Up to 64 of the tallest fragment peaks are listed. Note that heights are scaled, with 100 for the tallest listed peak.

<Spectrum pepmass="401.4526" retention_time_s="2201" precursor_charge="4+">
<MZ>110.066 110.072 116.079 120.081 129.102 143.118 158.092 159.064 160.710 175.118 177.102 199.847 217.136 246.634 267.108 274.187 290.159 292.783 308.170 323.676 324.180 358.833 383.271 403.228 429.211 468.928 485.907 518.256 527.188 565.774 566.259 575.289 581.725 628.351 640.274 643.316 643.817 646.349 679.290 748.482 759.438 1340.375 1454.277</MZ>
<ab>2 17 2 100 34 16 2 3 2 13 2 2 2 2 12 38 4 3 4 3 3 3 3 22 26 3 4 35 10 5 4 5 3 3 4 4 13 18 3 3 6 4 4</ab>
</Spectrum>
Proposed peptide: FGIHEEMLKDEVR
How sure: 99%
Modifications: none
Share of listed intensity explained: 71%
Annotated peaks:
175.118,y1
274.187,y2
403.228,y3
518.256,y4
646.349,y5
323.676,y5^2+
759.438,y6
643.316,y10^2+
429.211,y10^3+
485.907,y12^3+
158.092,y1-NH3
565.774,y9-H2O^2+
177.102,a2
267.108,int(HE)
308.170,int(GIH)
527.188,int(HEEM)
110.072,immonium H
120.081,immonium F

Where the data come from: Material from Homo sapiens was analysed. Fragmentation was done with HCD.